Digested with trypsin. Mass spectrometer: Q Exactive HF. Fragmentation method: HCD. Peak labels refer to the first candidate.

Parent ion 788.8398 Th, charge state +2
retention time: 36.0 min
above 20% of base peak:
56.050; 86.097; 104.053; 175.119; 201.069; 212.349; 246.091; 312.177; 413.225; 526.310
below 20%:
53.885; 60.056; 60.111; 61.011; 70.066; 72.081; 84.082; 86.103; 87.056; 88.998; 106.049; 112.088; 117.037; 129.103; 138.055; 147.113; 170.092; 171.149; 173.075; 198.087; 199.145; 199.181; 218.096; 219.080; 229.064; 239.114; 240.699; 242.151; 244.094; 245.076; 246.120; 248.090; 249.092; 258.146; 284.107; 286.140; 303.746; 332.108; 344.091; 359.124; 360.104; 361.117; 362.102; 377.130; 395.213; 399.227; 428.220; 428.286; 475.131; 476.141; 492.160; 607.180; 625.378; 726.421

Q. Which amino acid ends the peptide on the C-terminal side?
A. R, that is, arginine.

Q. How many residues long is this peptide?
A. 13 residues long.

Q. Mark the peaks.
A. immonium V = 72.081 | immonium L/I = 86.097 | immonium N = 87.056 | immonium M = 104.053 | immonium R-17 = 112.088 | y1 = 175.119 | a2 = 218.096 | b2-17 = 229.064 | internal TH = 239.114 | internal DE = 245.076 | b2 = 246.091 | y2 = 312.177 | b3-18 = 359.124 | b3-17 = 360.104 | internal NMD = 361.117 | internal MDD = 362.102 | b3 = 377.130 | y3-18 = 395.213 | y3 = 413.225 | b4-17 = 475.131 | internal NMDD = 476.141 | b4 = 492.160 | y4 = 526.310 | b5 = 607.180 | y5 = 625.378 | y6 = 726.421

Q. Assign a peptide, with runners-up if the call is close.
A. MNMDDEDTVITHR
Confidence: firm

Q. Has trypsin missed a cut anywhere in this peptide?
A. Zero.

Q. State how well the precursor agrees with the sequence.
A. m/z calculated: 788.8401. Resulting error: -0.4 ppm.

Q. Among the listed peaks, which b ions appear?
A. b2, b3, b4 and b5.

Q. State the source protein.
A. Protein translocase subunit SecA (secA, A0ABM9MYS3), residues 591 to 603.